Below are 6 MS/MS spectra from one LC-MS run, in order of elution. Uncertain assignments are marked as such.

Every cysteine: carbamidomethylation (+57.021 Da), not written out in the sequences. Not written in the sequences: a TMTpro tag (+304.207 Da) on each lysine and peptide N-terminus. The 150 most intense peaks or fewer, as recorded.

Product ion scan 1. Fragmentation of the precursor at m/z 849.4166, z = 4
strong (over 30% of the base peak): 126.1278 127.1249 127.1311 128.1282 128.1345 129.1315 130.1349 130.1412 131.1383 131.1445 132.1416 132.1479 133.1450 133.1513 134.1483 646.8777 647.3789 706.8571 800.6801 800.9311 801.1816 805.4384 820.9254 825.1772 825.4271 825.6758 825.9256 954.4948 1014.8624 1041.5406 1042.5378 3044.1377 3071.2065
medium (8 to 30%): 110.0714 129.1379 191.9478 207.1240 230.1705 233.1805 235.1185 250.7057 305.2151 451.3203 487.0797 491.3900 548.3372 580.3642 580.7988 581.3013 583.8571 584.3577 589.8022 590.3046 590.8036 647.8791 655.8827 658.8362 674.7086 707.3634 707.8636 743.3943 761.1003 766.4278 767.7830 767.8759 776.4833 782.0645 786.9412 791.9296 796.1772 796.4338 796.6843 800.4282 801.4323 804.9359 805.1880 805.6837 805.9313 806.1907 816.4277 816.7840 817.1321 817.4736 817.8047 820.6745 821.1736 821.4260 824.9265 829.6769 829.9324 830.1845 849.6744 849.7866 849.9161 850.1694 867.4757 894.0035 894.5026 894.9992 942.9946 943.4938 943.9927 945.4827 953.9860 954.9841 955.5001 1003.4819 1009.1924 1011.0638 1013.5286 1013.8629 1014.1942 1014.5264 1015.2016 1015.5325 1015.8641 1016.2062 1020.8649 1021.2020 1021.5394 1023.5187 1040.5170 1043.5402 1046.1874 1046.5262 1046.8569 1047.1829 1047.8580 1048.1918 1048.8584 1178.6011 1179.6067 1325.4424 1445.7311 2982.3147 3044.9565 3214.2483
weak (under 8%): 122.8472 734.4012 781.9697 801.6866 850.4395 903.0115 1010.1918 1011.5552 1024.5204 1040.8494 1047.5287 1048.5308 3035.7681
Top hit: GSVGEKGS[+79.9663]PSLGAS[+79.9663]PHHSSTGEEK, probability 0.70 / GSVGEKGS[+79.9663]PS[+79.9663]LGASPHHSSTGEEK, probability 0.25
Localization is not certain.
Taxon: Mus musculus
Precursor neutral mass: 3393.637 Da
Identified fragments for the first candidate: y1 +K 451.3203, y2 +E 580.3642, y4 +GE 766.4278, y5 +T 867.4757, y7 +SS 1041.5406, y8 +H 1178.6011, y8++ 589.8022, y10++ +PH 706.8571, b3 +GSV 548.3372, b5 +GE 734.4012, b6++ +K 583.8571, y7-H2O 1023.5187, y8-H2O++ 580.7988, y16-H3PO4++ 953.9860, b8-H3PO4++ 646.8777, b14-H3PO4++ 942.9946, prec-H3PO4++++ 824.9265, imm. H 110.0714, intact tag 305.2151, tag reporter 126.1278, tag reporter 127.1249, tag reporter 127.1311, tag reporter 128.1282, tag reporter 128.1345, tag reporter 129.1315, tag reporter 129.1379, tag reporter 130.1349, tag reporter 130.1412, tag reporter 131.1383, tag reporter 131.1445, tag reporter 132.1416, tag reporter 132.1479, tag reporter 133.1450, tag reporter 133.1513, tag reporter 134.1483, y8-H2O++ isotope 581.3013, b6++ isotope 584.3577, y8++ isotope 590.3046, y8++ 2nd isotope 590.8036, b8-H3PO4++ isotope 647.3789, b8-H3PO4++ 2nd isotope 647.8791, y10++ isotope 707.3634, y10++ 2nd isotope 707.8636, prec-H3PO4++++ isotope 825.1772, prec-H3PO4++++ 2nd isotope 825.4271, prec-H3PO4++++ 3rd isotope 825.6758, b14-H3PO4++ isotope 943.4938, b14-H3PO4++ 2nd isotope 943.9927, y7-H2O isotope 1024.5204, y7 isotope 1042.5378, y7 2nd isotope 1043.5402, y8 isotope 1179.6067

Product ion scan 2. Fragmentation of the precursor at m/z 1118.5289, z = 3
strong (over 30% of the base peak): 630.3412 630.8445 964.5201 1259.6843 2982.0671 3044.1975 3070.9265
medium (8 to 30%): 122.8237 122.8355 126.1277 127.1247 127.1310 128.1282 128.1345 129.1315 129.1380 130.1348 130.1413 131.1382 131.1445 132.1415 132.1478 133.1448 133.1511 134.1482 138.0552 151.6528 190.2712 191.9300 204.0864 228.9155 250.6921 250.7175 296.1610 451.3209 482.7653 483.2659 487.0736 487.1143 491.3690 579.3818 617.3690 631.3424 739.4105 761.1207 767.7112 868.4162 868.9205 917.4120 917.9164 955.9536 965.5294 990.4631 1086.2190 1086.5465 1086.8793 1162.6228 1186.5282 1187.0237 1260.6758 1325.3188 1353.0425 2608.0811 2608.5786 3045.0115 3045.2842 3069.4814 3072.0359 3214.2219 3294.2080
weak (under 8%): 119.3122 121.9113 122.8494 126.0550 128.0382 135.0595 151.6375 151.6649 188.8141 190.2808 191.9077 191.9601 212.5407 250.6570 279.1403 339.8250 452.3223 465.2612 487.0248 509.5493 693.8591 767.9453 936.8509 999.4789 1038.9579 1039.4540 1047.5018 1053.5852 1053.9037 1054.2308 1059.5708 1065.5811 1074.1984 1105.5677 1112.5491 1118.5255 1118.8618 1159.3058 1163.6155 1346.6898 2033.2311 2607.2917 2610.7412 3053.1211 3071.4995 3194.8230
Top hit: SRS[+79.9663]PSQNSQQSFDSSSPPTPQCQK, probability 0.65 / S[+79.9663]RSPSQNSQQSFDSSSPPTPQCQK, probability 0.25 / SRSPS[+79.9663]QNSQQSFDSSSPPTPQCQK, probability 0.10
Localization is not certain.
Taxon: Mus musculus
Precursor neutral mass: 3352.565 Da
Identified fragments for the first candidate: y1 +K 451.3209, y2 +Q 579.3818, y3 +C 739.4105, y5 +PQ 964.5201, y5++ 482.7653, y6 +T 1065.5811, y7 +P 1162.6228, y8 +P 1259.6843, y8++ 630.3412, y9 +S 1346.6898, y15++ 999.4789, b13++ 917.4120, y15-H2O++ 990.4631, b3-H3PO4 617.3690, b6-H3PO4++ 465.2612, b10-H3PO4++ 693.8591, b13-H3PO4++ 868.4162, b16-H2O++ 1038.9579, b17-H3PO4++ 1047.5018, b19-H2O++ 1186.5282, prec+++ 1118.5255, int. PPT 296.1610, tag reporter 126.1277, tag reporter 127.1247, tag reporter 127.1310, tag reporter 128.1282, tag reporter 128.1345, tag reporter 129.1315, tag reporter 129.1380, tag reporter 130.1348, tag reporter 130.1413, tag reporter 131.1382, tag reporter 131.1445, tag reporter 132.1415, tag reporter 132.1478, tag reporter 133.1448, tag reporter 133.1511, tag reporter 134.1482, y1 isotope 452.3223, y5++ isotope 483.2659, y8++ isotope 630.8445, y8++ 2nd isotope 631.3424, b13-H3PO4++ isotope 868.9205, b13++ isotope 917.9164, y5 isotope 965.5294, b16-H2O++ isotope 1039.4540, prec+++ isotope 1118.8618, b19-H2O++ isotope 1187.0237

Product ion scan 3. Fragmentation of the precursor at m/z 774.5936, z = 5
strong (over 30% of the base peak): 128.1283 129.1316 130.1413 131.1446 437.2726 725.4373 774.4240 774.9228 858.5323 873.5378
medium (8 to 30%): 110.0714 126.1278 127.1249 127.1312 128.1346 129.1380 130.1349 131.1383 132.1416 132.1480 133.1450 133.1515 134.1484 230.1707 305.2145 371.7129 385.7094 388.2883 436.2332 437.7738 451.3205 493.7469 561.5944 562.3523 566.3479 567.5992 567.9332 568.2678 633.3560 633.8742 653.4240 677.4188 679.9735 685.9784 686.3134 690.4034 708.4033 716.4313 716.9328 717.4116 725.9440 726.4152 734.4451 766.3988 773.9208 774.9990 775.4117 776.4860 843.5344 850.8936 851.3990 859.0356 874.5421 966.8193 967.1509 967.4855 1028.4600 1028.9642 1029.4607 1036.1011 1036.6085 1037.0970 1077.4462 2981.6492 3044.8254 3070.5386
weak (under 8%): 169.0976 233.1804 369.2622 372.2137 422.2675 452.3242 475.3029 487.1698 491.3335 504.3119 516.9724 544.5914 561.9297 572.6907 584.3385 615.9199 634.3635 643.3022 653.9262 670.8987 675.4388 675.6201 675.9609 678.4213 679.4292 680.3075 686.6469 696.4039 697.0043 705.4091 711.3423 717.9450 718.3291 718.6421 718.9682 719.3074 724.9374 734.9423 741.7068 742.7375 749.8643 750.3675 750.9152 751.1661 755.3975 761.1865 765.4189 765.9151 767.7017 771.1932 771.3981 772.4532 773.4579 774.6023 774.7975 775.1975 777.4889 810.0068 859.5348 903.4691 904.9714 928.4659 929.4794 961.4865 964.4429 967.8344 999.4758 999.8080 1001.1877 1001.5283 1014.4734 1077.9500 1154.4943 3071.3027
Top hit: AQEHTDTGDRSES[+79.9663]PEEPALEKPPLDK, probability 0.90 / AQEHTDTGDRS[+79.9663]ESPEEPALEKPPLDK, probability 0.05
Localization is not certain.
Calculated monoisotopic mass: 3867.9349 Da
Error: -0.9 ppm
Taxon: Mus musculus
Precursor neutral mass: 3867.932 Da
Order not fixed by the main ion series: A1-Q2, T7-E12, P14-E15, A18-L19
Identified fragments for the first candidate: y1 +K 451.3205, y2 +D 566.3479, y3 +L 679.4292, y4 +P 776.4860, y5 +P 873.5378, y5++ 437.2726, y6++ +K 653.4240, y7++ +E 717.9450, y9++ +AL 810.0068, y10++ +P 858.5323, y10+++ 572.6907, y13++ +PEE 1036.1011, b2 +AQ 504.3119, b3 +E 633.3560, b4++ +H 385.7094, b5++ +T 436.2332, b6++ +D 493.7469, b12+++ 544.5914, b15+++ +S[+79.9663]PE 675.6201, b16++ +E 1077.4462, b16+++ 718.6421, b21+++ 999.4758, b13-H3PO4++ 850.8936, b16-H3PO4++ 1028.4600, prec-NH3^5 771.1932, int. LEK 675.4388, imm. H 110.0714, intact tag 305.2145, tag reporter 126.1278, tag reporter 127.1249, tag reporter 127.1312, tag reporter 128.1283, tag reporter 128.1346, tag reporter 129.1316, tag reporter 129.1380, tag reporter 130.1349, tag reporter 130.1413, tag reporter 131.1383, tag reporter 131.1446, tag reporter 132.1416, tag reporter 132.1480, tag reporter 133.1450, tag reporter 133.1515, tag reporter 134.1484, y5++ isotope 437.7738, y1 isotope 452.3242, b3 isotope 634.3635, y6++ isotope 653.9262, prec-NH3^5 isotope 771.3981, y4 isotope 777.4889, b13-H3PO4++ isotope 851.3990, y10++ isotope 859.0356, y10++ 2nd isotope 859.5348, y5 isotope 874.5421, b21+++ isotope 999.8080, b16-H3PO4++ isotope 1028.9642, b16-H3PO4++ 2nd isotope 1029.4607, y13++ isotope 1036.6085, b16++ isotope 1077.9500

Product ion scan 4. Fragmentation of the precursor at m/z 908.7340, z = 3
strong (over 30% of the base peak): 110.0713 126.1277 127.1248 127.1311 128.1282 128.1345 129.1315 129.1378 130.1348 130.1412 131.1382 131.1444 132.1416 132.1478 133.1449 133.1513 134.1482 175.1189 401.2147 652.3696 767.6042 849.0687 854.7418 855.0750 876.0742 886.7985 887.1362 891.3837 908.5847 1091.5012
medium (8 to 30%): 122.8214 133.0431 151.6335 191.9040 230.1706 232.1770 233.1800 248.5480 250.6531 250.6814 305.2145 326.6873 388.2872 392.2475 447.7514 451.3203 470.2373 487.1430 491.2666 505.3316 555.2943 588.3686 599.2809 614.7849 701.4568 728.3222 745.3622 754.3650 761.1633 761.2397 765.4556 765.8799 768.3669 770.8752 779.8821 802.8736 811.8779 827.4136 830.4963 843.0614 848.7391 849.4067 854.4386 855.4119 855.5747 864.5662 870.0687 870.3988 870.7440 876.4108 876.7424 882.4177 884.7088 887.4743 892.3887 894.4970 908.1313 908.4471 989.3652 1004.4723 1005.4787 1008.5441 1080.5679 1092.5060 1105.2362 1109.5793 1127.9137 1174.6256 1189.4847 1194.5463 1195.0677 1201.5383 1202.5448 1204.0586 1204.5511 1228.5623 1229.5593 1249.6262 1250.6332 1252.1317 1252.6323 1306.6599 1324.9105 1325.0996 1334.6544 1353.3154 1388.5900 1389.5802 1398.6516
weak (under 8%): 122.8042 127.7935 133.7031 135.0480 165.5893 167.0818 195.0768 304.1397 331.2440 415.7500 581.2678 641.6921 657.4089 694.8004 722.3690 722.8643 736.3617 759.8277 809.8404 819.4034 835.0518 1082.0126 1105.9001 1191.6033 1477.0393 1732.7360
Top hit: SLM[+15.9949]LENTECHSIYEES[+79.9663]PER, probability 0.99
Calculated monoisotopic mass: 2723.1781 Da
Error: +0.8 ppm
Taxon: Mus musculus
Precursor neutral mass: 2723.180 Da
Order not fixed by the main ion series: E8-C9, Y13-S16, P17-E18
Identified fragments: y1 +R 175.1189, y3 +PE 401.2147, y7 989.3652, y9 +SI 1189.4847, b1 +S 392.2475, b2 +L 505.3316, b3 +M[+15.9949] 652.3696, b4 +L 765.4556, b5 +E 894.4970, b6 +N 1008.5441, b7 +T 1109.5793, b9 +EC 1398.6516, b10++ +H 768.3669, b11++ +S 811.8779, y4-H3PO4 470.2373, y5-H3PO4 599.2809, y6-H3PO4 728.3222, y7-H3PO4 891.3837, y8-H3PO4 1004.4723, y9-H3PO4 1091.5012, y10-H3PO4 1228.5623, y10-H3PO4++ 614.7849, y11-H3PO4 1388.5900, y11-H3PO4++ 694.8004, y13-H3PO4++ 809.8404, y14-H3PO4 1732.7360, b3-CH4SO 588.3686, b4-CH4SO 701.4568, b5-CH4SO 830.4963, b8-CH4SO 1174.6256, b9-CH4SO 1334.6544, b11-H2O++ 802.8736, prec-H3PO4+++ 876.0742, imm. H 110.0713, imm. C(cam) 133.0431, intact tag 305.2145, tag reporter 126.1277, tag reporter 127.1248, tag reporter 127.1311, tag reporter 128.1282, tag reporter 128.1345, tag reporter 129.1315, tag reporter 129.1378, tag reporter 130.1348, tag reporter 130.1412, tag reporter 131.1382, tag reporter 131.1444, tag reporter 132.1416, tag reporter 132.1478, tag reporter 133.1449, tag reporter 133.1513, tag reporter 134.1482, prec-H3PO4+++ isotope 876.4108, prec-H3PO4+++ 2nd isotope 876.7424, y7-H3PO4 isotope 892.3887, y8-H3PO4 isotope 1005.4787, y9-H3PO4 isotope 1092.5060, y10-H3PO4 isotope 1229.5593

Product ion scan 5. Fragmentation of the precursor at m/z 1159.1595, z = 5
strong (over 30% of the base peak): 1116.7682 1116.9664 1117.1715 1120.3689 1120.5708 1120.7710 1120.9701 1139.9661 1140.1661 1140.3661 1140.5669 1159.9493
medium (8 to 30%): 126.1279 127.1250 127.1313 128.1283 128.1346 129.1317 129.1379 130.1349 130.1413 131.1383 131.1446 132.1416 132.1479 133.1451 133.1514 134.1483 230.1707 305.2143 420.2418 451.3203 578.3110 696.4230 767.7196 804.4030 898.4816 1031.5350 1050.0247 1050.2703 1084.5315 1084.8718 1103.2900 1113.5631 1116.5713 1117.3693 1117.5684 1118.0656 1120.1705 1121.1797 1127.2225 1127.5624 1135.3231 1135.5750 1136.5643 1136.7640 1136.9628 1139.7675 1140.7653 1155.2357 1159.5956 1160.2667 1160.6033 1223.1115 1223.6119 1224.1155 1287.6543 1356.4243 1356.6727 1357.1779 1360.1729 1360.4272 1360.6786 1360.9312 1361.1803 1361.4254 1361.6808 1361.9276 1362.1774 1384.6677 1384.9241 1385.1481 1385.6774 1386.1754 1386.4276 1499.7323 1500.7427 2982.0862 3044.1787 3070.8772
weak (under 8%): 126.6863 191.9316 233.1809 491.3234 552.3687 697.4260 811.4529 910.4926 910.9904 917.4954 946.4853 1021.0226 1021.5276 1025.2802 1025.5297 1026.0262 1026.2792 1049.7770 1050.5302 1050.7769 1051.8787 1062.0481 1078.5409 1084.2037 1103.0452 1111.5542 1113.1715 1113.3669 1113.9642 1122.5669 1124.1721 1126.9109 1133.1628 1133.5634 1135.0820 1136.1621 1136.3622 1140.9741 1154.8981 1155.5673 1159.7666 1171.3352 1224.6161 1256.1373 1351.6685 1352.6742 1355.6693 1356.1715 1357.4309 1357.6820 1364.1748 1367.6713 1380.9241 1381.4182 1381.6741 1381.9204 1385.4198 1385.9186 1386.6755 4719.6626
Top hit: DSAPELNVS[+79.9663]S[+79.9663]SETEEDKEEAKPDGEKDPDFNQSNGSTK, probability 0.15 / DSAPELNVS[+79.9663]SS[+79.9663]ETEEDKEEAKPDGEKDPDFNQSNGSTK, probability 0.15 / DSAPELNVSS[+79.9663]S[+79.9663]ETEEDKEEAKPDGEKDPDFNQSNGSTK, probability 0.10 / DSAPELNVS[+79.9663]SSET[+79.9663]EEDKEEAKPDGEKDPDFNQSNGSTK, probability 0.05
Localization is not certain.
Precursor neutral mass: 5790.761 Da
Identified fragments for the first candidate: y1 +K 451.3203, y2 +T 552.3687, y4 +GS 696.4230, y15++ 1116.5713, b1 +D 420.2418, b3 +SA 578.3110, b5 +PE 804.4030, b6 +L 917.4954, b7 +N 1031.5350, y8-NH3 1122.5669, y10-NH3 1384.6677, intact tag 305.2143, tag reporter 126.1279, tag reporter 127.1250, tag reporter 127.1313, tag reporter 128.1283, tag reporter 128.1346, tag reporter 129.1317, tag reporter 129.1379, tag reporter 130.1349, tag reporter 130.1413, tag reporter 131.1383, tag reporter 131.1446, tag reporter 132.1416, tag reporter 132.1479, tag reporter 133.1451, tag reporter 133.1514, tag reporter 134.1483, y4 isotope 697.4260

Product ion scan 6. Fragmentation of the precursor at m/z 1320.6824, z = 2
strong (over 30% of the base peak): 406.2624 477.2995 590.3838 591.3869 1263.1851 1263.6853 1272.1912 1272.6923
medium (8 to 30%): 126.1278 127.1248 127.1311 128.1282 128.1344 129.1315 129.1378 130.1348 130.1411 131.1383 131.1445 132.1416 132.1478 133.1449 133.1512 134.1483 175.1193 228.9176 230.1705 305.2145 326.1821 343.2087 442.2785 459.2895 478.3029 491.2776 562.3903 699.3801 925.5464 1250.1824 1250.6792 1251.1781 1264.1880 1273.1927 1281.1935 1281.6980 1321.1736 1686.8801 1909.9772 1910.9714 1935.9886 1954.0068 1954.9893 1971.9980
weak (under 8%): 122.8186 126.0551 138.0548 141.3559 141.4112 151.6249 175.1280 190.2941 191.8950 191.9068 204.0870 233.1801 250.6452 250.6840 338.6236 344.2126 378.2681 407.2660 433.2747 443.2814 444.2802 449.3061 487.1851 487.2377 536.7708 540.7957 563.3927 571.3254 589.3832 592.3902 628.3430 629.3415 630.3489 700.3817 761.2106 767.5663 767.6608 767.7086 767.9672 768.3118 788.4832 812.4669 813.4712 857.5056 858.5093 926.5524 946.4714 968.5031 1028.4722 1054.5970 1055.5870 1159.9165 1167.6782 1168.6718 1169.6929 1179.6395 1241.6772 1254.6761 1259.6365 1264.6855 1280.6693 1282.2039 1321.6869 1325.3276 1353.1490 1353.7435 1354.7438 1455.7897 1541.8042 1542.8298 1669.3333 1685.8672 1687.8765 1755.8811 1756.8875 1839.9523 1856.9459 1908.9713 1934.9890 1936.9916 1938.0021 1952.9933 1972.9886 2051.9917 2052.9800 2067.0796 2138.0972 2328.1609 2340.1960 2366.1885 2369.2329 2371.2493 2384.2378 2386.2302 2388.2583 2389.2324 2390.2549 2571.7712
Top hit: TALPTS[+79.9663]GSSTGELELLAGEVPAR, probability 0.85 / TALPTSGS[+79.9663]STGELELLAGEVPAR, probability 0.05
Localization is not certain.
Calculated monoisotopic mass: 2639.3380 Da
Error: +4.6 ppm
Taxon: Mus musculus
Precursor neutral mass: 2639.350 Da
Order not fixed by the main ion series: P4-T5, G7-S8, S9-T10, G11-E12, P21-A22
Identified fragments for the first candidate: y1 +R 175.1193, y3 +PA 343.2087, y4 +V 442.2785, y5 +E 571.3254, y6 +G 628.3430, y7 +A 699.3801, y8 +L 812.4669, y9 +L 925.5464, y10 +E 1054.5970, y11 +L 1167.6782, y13 +GE 1353.7435, y15 +ST 1541.8042, y17 +GS 1685.8672, b1 +T 406.2624, b2 +A 477.2995, b3 +L 590.3838, b5 +PT 788.4832, y3-NH3 326.1821, y20-H3PO4 1952.9933, b2-H2O 459.2895, b6-H3PO4 857.5056, a1 378.2681, a2 449.3061, a3 562.3903, intact tag 305.2145, tag reporter 126.1278, tag reporter 127.1248, tag reporter 127.1311, tag reporter 128.1282, tag reporter 128.1344, tag reporter 129.1315, tag reporter 129.1378, tag reporter 130.1348, tag reporter 130.1411, tag reporter 131.1383, tag reporter 131.1445, tag reporter 132.1416, tag reporter 132.1478, tag reporter 133.1449, tag reporter 133.1512, tag reporter 134.1483, y3 isotope 344.2126, b1 isotope 407.2660, y4 isotope 443.2814, y4 2nd isotope 444.2802, b2 isotope 478.3029, a3 isotope 563.3927, b3 isotope 591.3869, b3 2nd isotope 592.3902, y6 isotope 629.3415, y6 2nd isotope 630.3489, y7 isotope 700.3817, b6-H3PO4 isotope 858.5093, y9 isotope 926.5524, y11 isotope 1168.6718

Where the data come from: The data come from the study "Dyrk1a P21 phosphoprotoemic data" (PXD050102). Taxon: Mus musculus. Whole brains snap-frozen, trypsin-digested, fractionated by solid-phase extraction; phosphopeptides enriched by site-specific antibody immunoaffinity (protein A beads); LC-MS/MS on Orbitrap Fusion. Protein digestion was performed with trypsin. For these measurements the instrument was Orbitrap Fusion and fragmentation was done by HCD.